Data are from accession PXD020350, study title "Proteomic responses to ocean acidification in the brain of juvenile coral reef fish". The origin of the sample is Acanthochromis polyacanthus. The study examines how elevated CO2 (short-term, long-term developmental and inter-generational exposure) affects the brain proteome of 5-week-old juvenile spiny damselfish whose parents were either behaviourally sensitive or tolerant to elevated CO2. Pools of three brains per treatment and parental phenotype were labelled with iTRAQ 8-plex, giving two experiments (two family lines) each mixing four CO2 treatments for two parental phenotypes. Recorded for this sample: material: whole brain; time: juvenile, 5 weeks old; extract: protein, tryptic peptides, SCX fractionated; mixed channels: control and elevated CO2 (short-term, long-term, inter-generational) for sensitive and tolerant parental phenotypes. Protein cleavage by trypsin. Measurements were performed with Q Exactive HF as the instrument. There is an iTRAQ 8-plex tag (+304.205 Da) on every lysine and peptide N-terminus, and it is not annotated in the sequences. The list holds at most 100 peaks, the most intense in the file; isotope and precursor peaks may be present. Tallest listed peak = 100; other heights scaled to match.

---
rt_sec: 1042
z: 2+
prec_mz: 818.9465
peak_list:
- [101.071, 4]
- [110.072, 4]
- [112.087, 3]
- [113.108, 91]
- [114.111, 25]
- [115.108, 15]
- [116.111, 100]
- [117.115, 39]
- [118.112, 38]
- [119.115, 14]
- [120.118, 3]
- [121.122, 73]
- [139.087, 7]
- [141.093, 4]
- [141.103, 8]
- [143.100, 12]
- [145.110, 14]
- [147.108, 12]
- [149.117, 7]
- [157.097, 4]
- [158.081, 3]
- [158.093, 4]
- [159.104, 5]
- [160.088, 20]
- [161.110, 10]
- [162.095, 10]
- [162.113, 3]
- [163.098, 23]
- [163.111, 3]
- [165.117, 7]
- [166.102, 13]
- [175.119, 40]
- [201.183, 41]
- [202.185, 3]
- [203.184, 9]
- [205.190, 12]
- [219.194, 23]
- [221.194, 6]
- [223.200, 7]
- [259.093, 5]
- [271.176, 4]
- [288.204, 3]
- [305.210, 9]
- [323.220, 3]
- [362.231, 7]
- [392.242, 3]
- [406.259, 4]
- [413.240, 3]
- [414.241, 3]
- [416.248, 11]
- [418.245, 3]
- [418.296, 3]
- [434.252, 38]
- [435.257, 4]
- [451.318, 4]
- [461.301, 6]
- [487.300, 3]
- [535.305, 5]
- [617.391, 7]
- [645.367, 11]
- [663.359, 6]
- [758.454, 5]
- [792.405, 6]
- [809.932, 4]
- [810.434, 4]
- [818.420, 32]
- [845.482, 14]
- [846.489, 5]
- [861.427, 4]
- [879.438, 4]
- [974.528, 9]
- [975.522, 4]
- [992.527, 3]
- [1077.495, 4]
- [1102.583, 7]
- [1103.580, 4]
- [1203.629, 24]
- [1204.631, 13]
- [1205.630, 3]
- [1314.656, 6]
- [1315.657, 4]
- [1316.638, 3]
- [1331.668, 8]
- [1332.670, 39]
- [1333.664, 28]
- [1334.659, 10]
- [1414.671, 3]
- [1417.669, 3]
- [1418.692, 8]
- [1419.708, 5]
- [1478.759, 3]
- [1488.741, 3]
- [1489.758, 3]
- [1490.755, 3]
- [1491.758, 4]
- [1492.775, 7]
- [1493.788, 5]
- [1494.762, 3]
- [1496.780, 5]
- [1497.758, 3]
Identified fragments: 175.119 y1 +R, 288.204 y2 +L, 487.300 y4 +AQ, 645.367 y6 +GT, 758.454 y7 +L, 845.482 y8 +S, 974.528 y9 +E, 1102.583 y10 +Q, 1203.629 y11 +T, 434.252 b1 +E, 535.305 b2 +T, 663.359 b3 +Q, 792.405 b4 +E, 879.438 b5 +S, 992.527 b6 +L, 158.093 y1-NH3, 271.176 y2-NH3, 861.427 b5-H2O, 1331.668 b10-H2O, 1332.670 b10-NH3, 406.259 a1, 809.932 precursor-H2O^2, 810.434 precursor-NH3^2, 101.071 immonium Q, 112.087 immonium R-NH3, 305.210 tag ion, 113.108 reporter ion, 114.111 reporter ion, 115.108 reporter ion, 116.111 reporter ion, 117.115 reporter ion, 118.112 reporter ion, 119.115 reporter ion, 120.118 reporter ion, 121.122 reporter ion, 435.257 b1 M+1, 846.489 y8 M+1, 1103.580 y10 M+1, 1204.631 y11 M+1, 1205.630 y11 M+2, 1333.664 b10-NH3 M+1, 1334.659 b10-NH3 M+2
Rank 1: ETQESLGTAQLR, secure, 99%
Modifications: only the fixed ones
Calculated mass: 1635.8735 Da
Precursor error: +3.0 ppm
Matched intensity: 63%
Cleavages seen: 9 of 11
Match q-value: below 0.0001
Measured neutral mass: 1635.878 Da
Residues the ladder does not order: G7-T8, A9-Q10